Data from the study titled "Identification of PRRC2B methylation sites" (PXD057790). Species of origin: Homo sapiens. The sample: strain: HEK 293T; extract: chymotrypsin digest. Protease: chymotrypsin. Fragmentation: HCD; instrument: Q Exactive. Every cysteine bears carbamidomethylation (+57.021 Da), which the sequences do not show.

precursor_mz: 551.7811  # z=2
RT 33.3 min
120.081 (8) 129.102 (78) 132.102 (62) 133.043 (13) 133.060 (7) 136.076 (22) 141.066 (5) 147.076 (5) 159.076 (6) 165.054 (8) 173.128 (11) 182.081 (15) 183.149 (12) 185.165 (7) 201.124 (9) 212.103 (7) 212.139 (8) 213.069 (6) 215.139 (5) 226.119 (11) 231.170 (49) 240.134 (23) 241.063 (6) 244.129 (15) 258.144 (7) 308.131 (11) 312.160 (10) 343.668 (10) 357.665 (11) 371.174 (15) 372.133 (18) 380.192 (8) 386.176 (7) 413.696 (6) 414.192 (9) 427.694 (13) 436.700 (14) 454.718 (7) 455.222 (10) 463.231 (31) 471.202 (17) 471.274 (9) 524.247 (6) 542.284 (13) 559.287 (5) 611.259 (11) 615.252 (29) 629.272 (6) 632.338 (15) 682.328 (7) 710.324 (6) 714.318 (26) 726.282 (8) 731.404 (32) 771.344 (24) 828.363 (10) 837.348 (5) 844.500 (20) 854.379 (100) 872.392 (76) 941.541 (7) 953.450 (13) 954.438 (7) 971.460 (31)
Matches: {"KDPNCVGTVL": "firm"}
Formula: C46H79N13O16S | Precursor error: -1.1 ppm | Cleavages seen: 7 of 9 | Protein's organism: Homo sapiens
Labelled peaks: 132.10 (y_1) | 133.04 (immonium C(cam)) | 141.07 (int GT-H2O) | 159.08 (int GT) | 173.13 (int TV-CO) | 201.12 (int TV) | 212.10 (int PN) | 226.12 (b_2-H2O) | 231.17 (y_2) | 240.13 (int VGT-H2O) | 244.13 (b_2) | 258.14 (int VGT) | 308.13 (b_5^2) | 357.67 (b_6^2) | 372.13 (int PNC) | 386.18 (b_7^2) | 427.69 (b_8-H2O^2) | 436.70 (b_8^2) | 455.22 (b_4) | 471.20 (int PNCV) | 615.25 (b_5) | 629.27 (int PNCVGT) | 714.32 (b_6) | 771.34 (b_7) | 854.38 (b_8-H2O) | 872.39 (b_8) | 953.45 (b_9-H2O) | 954.44 (b_9-NH3) | 971.46 (b_9)